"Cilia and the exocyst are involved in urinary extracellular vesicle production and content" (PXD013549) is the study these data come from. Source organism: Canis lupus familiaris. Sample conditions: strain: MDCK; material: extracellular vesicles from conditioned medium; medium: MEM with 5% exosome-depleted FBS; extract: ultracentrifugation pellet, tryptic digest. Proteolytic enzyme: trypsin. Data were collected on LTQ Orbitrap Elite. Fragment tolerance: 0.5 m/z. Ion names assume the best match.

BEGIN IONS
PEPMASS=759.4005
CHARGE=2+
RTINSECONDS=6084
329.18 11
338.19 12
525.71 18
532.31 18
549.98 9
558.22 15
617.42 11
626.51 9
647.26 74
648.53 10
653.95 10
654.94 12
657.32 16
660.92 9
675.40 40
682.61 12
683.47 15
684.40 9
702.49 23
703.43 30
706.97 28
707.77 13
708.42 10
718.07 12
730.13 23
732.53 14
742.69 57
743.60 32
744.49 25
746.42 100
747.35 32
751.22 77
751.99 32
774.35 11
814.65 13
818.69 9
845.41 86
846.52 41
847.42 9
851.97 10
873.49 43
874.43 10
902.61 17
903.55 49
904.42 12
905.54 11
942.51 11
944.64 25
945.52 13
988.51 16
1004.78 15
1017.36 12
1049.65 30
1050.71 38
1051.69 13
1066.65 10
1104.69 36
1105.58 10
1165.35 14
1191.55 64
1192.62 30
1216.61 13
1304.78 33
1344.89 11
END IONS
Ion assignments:
y6: 682.61
y7 +Y: 845.41
y8 +G: 902.61
y9 +F: 1049.65
y12²⁺ +GSL: 653.95
y13²⁺ +P: 702.49
b4-H2O: 338.19
parent-NH3²⁺: 751.22
y7 isotope: 846.52
Best candidate: NPGSLFGYSVALHR
Chance of being right: 90%
Close rivals: none
Modified residues: none
Elemental formula: C69H104N20O19
Calculated monoisotopic mass: 1516.7787 Da
Precursor error: +5.1 ppm
Matched intensity: 20%
Stretches of unproven order: G3-L5, S9-R14